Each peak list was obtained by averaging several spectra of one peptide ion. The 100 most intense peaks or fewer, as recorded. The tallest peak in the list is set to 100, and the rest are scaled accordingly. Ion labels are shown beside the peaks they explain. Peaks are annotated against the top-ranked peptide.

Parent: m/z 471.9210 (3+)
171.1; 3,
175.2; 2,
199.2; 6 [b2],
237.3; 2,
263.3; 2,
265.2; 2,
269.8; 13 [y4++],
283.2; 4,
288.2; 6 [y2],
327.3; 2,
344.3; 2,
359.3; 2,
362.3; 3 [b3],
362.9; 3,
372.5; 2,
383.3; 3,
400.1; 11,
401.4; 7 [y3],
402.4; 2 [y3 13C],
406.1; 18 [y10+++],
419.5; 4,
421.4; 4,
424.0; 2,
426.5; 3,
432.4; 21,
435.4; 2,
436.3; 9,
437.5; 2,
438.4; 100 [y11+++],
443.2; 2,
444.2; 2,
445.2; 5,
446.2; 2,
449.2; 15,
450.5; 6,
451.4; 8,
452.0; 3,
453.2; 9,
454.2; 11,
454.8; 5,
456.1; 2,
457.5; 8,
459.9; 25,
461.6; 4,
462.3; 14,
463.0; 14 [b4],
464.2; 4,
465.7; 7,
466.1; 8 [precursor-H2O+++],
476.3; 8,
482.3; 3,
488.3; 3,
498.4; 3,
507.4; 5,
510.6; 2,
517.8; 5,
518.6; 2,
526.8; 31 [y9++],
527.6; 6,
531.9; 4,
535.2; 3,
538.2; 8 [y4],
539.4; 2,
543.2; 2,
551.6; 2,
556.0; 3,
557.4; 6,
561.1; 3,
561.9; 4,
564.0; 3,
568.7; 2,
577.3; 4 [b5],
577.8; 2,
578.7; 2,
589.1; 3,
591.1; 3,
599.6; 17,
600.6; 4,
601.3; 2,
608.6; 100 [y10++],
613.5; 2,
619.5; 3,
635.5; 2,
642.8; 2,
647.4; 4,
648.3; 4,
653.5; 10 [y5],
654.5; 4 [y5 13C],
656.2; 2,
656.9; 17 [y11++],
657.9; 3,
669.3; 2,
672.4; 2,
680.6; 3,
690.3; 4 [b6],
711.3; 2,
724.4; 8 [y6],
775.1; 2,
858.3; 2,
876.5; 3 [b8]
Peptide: TPYTNLADHILR (confident, 99%)
Intensity explained: 50% | Bonds covered: 10 of 11 | Order taken from the database: L11-R12

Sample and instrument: Sample source (organism): Schizosaccharomyces pombe. MS/MS fragmentation: CID. Low-resolution MS/MS; allow 0.5 m/z on fragment masses.